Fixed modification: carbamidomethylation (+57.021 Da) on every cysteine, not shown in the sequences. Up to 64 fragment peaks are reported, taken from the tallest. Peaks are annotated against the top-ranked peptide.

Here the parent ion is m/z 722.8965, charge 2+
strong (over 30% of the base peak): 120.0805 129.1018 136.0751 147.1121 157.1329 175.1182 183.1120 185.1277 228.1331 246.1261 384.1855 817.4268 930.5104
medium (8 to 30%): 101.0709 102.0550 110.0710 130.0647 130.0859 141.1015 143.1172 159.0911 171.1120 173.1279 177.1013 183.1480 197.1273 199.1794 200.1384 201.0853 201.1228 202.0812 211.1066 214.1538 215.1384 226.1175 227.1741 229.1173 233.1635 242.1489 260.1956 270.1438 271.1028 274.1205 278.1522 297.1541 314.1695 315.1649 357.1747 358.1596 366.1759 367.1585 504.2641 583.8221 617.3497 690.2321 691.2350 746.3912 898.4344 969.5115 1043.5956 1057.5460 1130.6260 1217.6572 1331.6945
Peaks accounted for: 147.1121: y1 | 260.1956: y2 | 504.2641: y4 | 617.3497: y5 | 746.3912: y6 | 817.4268: y7 | 930.5104: y8 | 1043.5956: y9 | 1130.6260: y10 | 1217.6572: y11 | 1331.6945: y12 | 228.1331: b2 | 315.1649: b3 | 129.1018: y1-H2O | 130.0859: y1-NH3 | 211.1066: b2-NH3 | 297.1541: b3-H2O | 384.1855: b4-H2O | 200.1384: a2 | 314.1695: int. LAE | 358.1596: int. ELD | 102.0550: Imm-E
Top hit: INSSILAELDELK
Posterior probability: 99%
Modified residues: none
Formula: C63H109N15O23
Theoretical neutral mass: 1443.7821 Da
Error: -2.5 ppm
Cleavages seen: 11 of 12
Precursor neutral mass: 1443.778 Da
Order taken from the database: D10-E11

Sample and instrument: Protein digestion was performed with trypsin. MS2 spectra: HCD, acquired on Q Exactive HF.